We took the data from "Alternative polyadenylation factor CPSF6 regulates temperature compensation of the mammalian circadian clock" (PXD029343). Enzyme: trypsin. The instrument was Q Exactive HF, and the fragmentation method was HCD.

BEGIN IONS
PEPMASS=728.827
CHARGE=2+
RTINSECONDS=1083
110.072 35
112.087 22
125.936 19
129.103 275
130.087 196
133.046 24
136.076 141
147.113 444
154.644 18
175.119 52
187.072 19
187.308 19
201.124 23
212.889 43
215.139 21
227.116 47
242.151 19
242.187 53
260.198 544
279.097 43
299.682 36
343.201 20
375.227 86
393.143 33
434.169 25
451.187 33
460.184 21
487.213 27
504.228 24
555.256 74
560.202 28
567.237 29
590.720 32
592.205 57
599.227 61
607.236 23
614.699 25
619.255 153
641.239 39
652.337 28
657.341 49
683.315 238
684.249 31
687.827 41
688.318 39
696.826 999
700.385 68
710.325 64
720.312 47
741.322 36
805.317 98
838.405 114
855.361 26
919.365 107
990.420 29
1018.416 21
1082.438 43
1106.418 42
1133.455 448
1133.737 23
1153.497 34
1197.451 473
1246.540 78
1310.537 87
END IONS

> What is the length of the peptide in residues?
The peptide has 12 residues.

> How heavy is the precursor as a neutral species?
1455.639 Da, from (m/z − 1.00728) × 2.

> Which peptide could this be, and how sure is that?
M[+15.9949]RAEDGENYDIK
Estimated confidence: confident

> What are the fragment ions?
147.113 [y1 +K], 260.198 [y2 +I], 375.227 [y3 +D], 652.337 [y5 +NY], 838.405 [y7 +GE], 1153.497 [y10 +AED], 504.228 [b4], 619.255 [b5 +D], 805.317 [b7 +GE], 919.365 [b8 +N], 460.184 [b8++], 1082.438 [b9 +Y], 1197.451 [b10 +D], 599.227 [b10++], 1310.537 [b11 +I], 129.103 [y1-H2O], 130.087 [y1-NH3], 242.187 [y2-H2O], 555.256 [b5-CH4SO], 741.322 [b7-CH4SO], 855.361 [b8-CH4SO], 1133.455 [b10-CH4SO], 590.720 [b10-NH3++], 1246.540 [b11-CH4SO], 696.826 [p-CH4SO++], 720.312 [p-NH3++], 187.072 [internal-GE], 279.097 [internal-YD], 393.143 [internal-NYD], 112.087 [imm(R-NH3)], 136.076 [imm(Y)]

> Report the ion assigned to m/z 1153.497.
You are looking at y10 at m/z 1153.497, which corresponds to the last 10 residues (AEDGENYDIK), charge 1+.

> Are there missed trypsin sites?
The enzyme failed to cut after R2, giving a count of 1.